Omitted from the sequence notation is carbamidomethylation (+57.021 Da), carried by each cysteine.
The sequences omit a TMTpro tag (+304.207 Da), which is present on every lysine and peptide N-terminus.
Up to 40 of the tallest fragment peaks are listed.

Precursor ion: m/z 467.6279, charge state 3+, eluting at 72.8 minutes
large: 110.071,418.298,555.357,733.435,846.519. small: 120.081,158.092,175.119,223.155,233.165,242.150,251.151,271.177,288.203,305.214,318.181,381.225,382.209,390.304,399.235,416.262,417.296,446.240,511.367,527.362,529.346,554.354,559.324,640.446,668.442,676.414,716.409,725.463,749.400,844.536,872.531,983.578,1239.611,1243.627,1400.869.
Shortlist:
1) LHLGFIQIR, almost certain, 99%
Modifications: only the fixed ones
Elemental formula: C60[13C]7H110N16[15N]2O14
Error: -0.4 ppm
Share of listed intensity explained: 95%
Bonds covered: 8 of 8
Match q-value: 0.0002
Source protein: LUC7-like (Luc7l1, G3V9R0)
Species: Rattus norvegicus
Neutral mass: 1399.862 Da
Order not shown by the fragments: none
Assigned peaks:
immonium H: 110.071
immonium F: 120.081
y(1)-NH3: 158.092
y(1): 175.119
internal HL-CO: 223.155
internal IQ: 242.150
internal HL: 251.151
y(2)-NH3: 271.177
y(2): 288.203
intact tag: 305.214
internal LGF: 318.181
a(1): 390.304
y(3)-NH3: 399.235
y(3): 416.262
b(1): 418.298
internal GFIQ: 446.240
a(2): 527.362
y(4): 529.346
b(2): 555.357
a(3): 640.446
b(3): 668.442
y(5): 676.414
y(6)-NH3: 716.409
b(4): 725.463
y(6): 733.435
a(5): 844.536
y(7): 846.519
b(5): 872.531
y(8): 983.578
p: 1400.869

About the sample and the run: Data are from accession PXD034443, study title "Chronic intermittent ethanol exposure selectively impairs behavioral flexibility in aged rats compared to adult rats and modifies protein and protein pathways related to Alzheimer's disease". The sample originates from Rattus norvegicus. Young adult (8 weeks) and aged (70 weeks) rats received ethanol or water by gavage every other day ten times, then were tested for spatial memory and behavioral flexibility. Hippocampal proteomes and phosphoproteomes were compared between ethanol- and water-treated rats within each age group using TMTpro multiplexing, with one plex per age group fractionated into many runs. Recorded for this sample: material: hippocampus; time: aged (70 weeks old at start); tmt mix: ethanol gavage and water gavage rats; fraction: 1. Cleavage enzyme: trypsin. Instrument for these spectra: Q Exactive HF.